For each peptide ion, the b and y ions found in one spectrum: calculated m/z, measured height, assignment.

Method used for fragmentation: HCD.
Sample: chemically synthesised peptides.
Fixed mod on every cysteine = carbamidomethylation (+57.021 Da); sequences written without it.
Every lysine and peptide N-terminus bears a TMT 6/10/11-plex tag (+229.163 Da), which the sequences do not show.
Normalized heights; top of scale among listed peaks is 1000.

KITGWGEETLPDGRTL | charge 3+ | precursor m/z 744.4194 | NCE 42
132.10 / 40 [y1]; 233.15 / 140 [y2]; 294.22 / 230 [b1 2+]; 329.68 / 30 [y6 2+]; 350.76 / 130 [b2 2+];
389.25 / 20 [y3]; 401.28 / 190 [b3 2+]; 429.79 / 220 [b4 2+]; 446.27 / 1000 [y4]; 522.83 / 140 [b5 2+];
551.34 / 220 [b6 2+]; 561.30 / 70 [y5]; 587.43 / 180 [b1]; 615.87 / 330 [b7 2+]; 658.35 / 260 [y6];
680.39 / 220 [b8 2+]; 700.51 / 50 [b2]; 730.91 / 70 [b9 2+]; 771.44 / 50 [y7]; 801.56 / 30 [b3];
858.58 / 60 [b4]; 872.48 / 70 [y8]; 1001.53 / 30 [y9]; 1044.66 / 20 [b5]; 1101.68 / 20 [b6];
1187.59 / 40 [y11]; 1230.72 / 20 [b7]; 1359.77 / 10 [b8]; 1430.69 / 10 [y13]; 1531.74 / 20 [y14]

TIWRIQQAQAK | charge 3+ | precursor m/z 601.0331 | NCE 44
331.22 / 670 [b1]; 376.28 / 1000 [y1]; 393.74 / 140 [b4 2+]; 444.30 / 610 [b2]; 447.31 / 460 [y2];
514.32 / 70 [b6 2+]; 575.37 / 270 [y3]; 578.35 / 180 [b7 2+]; 613.86 / 120 [b8 2+]; 630.38 / 140 [b3];
646.41 / 310 [y4]; 677.89 / 120 [b9 2+]; 679.40 / 70 [y9 2+]; 774.47 / 130 [y5]; 786.48 / 70 [b4]

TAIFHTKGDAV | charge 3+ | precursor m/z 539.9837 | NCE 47
118.09 / 20 [y1]; 189.12 / 10 [y2]; 331.22 / 250 [b1]; 400.24 / 30 [b5 2+]; 402.26 / 1000 [b2];
450.76 / 20 [b6 2+]; 515.34 / 800 [b3]; 662.41 / 320 [b4]; 718.43 / 60 [y5]; 799.47 / 10 [b5];
819.48 / 70 [y6]; 956.54 / 10 [y7]

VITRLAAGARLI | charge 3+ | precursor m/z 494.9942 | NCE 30
132.10 / 242 [y1]; 245.19 / 152 [y2]; 300.70 / 91 [y6 2+]; 329.24 / 227 [b1]; 350.24 / 1000 [b4 2+];
401.29 / 136 [y3]; 406.78 / 136 [b5 2+]; 442.32 / 409 [b2]; 477.82 / 182 [b7 2+]; 506.33 / 242 [b8 2+];
521.33 / 91 [y10 2+]; 529.35 / 652 [y5]; 541.85 / 303 [b9 2+]; 543.37 / 152 [b3]; 577.87 / 273 [y11 2+];
600.38 / 773 [y6]; 671.42 / 530 [y7]; 784.50 / 485 [y8]

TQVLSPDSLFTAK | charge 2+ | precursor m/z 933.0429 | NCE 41
331.22 / 390 [b1]; 376.28 / 400 [y1]; 447.31 / 290 [y2]; 459.28 / 1000 [b2]; 548.36 / 280 [y3];
558.34 / 710 [b3]; 671.43 / 460 [b4]; 695.43 / 200 [y4]; 758.46 / 290 [b5]; 808.51 / 50 [y5];
895.55 / 150 [y6]; 970.54 / 100 [b7]; 1010.57 / 20 [y7]; 1057.57 / 60 [b8]; 1107.62 / 140 [y8];
1170.66 / 30 [b9]; 1194.66 / 60 [y9]; 1307.74 / 30 [y10]; 1317.73 / 20 [b10]; 1406.81 / 10 [y11]

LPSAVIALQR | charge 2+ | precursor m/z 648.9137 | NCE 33
175.12 / 160 [y1]; 303.18 / 20 [y2]; 343.25 / 1000 [b1]; 416.26 / 10 [y3]; 477.79 / 30 [y9 2+];
487.30 / 30 [y4]; 527.34 / 10 [b3]; 598.38 / 50 [b4]; 600.38 / 30 [y5]; 697.44 / 100 [b5];
699.45 / 20 [y6]; 770.49 / 20 [y7]; 810.53 / 50 [b6]; 857.52 / 30 [y8]; 881.57 / 70 [b7];
954.57 / 650 [y9]; 994.65 / 30 [b8]; 1122.71 / 20 [b9]

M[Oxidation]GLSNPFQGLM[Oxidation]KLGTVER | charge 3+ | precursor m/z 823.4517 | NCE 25
175.12 / 1000 [y1]; 748.39 / 667 [b5]; 1046.57 / 333 [y17 2+]; 1147.62 / 667 [b17 2+]